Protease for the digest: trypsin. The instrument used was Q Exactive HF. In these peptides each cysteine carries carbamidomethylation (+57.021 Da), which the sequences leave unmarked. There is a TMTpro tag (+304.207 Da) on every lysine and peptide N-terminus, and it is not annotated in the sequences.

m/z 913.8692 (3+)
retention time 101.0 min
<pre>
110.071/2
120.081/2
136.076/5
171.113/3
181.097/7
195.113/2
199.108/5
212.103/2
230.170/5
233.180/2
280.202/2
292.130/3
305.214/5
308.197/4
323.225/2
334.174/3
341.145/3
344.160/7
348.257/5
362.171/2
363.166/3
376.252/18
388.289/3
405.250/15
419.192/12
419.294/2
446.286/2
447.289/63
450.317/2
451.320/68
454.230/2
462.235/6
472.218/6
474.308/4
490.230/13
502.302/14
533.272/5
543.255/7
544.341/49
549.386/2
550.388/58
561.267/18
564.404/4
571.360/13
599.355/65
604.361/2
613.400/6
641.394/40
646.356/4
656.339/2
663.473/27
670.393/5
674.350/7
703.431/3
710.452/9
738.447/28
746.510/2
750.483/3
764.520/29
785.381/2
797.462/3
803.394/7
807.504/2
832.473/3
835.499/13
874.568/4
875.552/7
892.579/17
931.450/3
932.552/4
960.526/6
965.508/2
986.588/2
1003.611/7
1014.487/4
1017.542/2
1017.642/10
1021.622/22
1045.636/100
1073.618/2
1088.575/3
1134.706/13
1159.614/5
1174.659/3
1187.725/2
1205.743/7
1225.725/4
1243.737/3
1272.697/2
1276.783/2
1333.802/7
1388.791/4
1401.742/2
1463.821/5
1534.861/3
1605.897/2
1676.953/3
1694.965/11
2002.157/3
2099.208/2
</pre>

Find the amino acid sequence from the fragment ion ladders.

Neutral mass 2738.586 Da (precursor m/z 913.8692, 3+).

We read the y series from the C-terminus, starting from water plus a proton (19.018):
y1 451.320: +432.302 = K(+304.21)
y2 550.388: +99.068 = V
y3 663.473: +113.085 = L/I
y4 764.520: +101.047 = T
y5 892.579: +128.059 = Q
y6 1021.622: +129.043 = E
y7 1134.706: +113.084 = L/I
y8 1205.743: +71.037 = A
y9 1276.783: +71.040 = A
y10 1333.802: +57.019 = G
y ion 1694.965: +361.163 = a gap, left open
y ion 2002.157: +307.192 = a gap, left open
y ion 2099.208: +97.051 = P
Mass difference, last y ion to MH+: 640.39 = a gap, left open

The b-ion series, read from the N-terminus, with a start of 1.007 (one proton):
b1 376.252: +375.245 = A with the terminal +304.21
b2 447.289: +71.037 = A
b3 544.341: +97.052 = P
b4 641.394: +97.053 = P
b5 738.447: +97.053 = P
b6 835.499: +97.052 = P
b7 932.552: +97.053 = P
b8 1045.636: +113.084 = L/I
b10 1243.737: +198.101 = a gap, perhaps P + T
b12 1463.821: +220.084 = a gap, perhaps G + Y
b13 1534.861: +71.040 = A
b14 1605.897: +71.036 = A

Between the cleavages of b 1243.737 and y 1333.802, by the precursor mass: 163.06 = Y

So far the sequence reads AAPPPPPL<gap 198.101>YGAALEQTLVK, with masses in place of the unread parts. Each L may be isoleucine.

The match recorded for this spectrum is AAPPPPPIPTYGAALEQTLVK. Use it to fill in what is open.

The gap of 198.101 is PT, calculated 198.100.
Its calculated mass is 2738.587 Da, and the precursor gives 2738.586.

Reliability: firm
Fragment assignments:
immonium Y: 136.076
int. PT-28: 171.113
int. PT-18: 181.097
int. PP: 195.113
int. PT: 199.108
int. YGA: 292.130
cleaved tag: 305.214
int. PPI: 308.197
int. PTY-18: 344.160
a1: 348.257
int. PTY: 362.171
int. YGAA: 363.166
b1: 376.252
int. PPPI: 405.250
int. PTYG: 419.192
a2: 419.294
b2: 447.289
y1: 451.320
int. PTYGA: 490.230
int. PPPPI: 502.302
b3: 544.341
y2: 550.388
int. PTYGAA: 561.267
int. PPPPPI: 599.355
a4: 613.400
b4: 641.394
y3: 663.473
a5: 710.452
b5: 738.447
y4-18: 746.510
y4: 764.520
a6: 807.504
b6: 835.499
y5-18: 874.568
y5-17: 875.552
y5: 892.579
b7: 932.552
y6-18: 1003.611
a8: 1017.642
y6: 1021.622
b8: 1045.636
y7: 1134.706
y8-18: 1187.725
y8: 1205.743
b10-18: 1225.725
b10: 1243.737
y9: 1276.783
y10: 1333.802
b11-18: 1388.791
b12: 1463.821
b13: 1534.861
b14: 1605.897
y13-18: 1676.953
y13: 1694.965
y16: 2002.157
y17: 2099.208